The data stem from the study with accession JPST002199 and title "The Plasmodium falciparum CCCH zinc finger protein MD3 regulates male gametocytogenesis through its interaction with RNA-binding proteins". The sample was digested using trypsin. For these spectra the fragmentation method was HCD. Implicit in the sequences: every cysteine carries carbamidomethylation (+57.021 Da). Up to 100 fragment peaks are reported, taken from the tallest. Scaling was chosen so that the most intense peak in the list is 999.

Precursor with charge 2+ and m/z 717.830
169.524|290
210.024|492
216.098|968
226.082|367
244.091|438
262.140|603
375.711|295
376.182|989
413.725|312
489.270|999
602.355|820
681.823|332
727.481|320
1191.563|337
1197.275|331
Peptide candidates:
1. NEDSCNIIINDK	90%
Formula: C57H95N17O24S
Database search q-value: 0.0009
Neutral mass: 1433.645 Da
Order not shown by the fragments: N1-E2, D3-I7, D11-K12
Assigned peaks: y4 (489.270); y3 (376.182); a2 (216.098); y5 (602.355); y2 (262.140); b2 (244.091); b2-H2O (226.082); y10 (1191.563)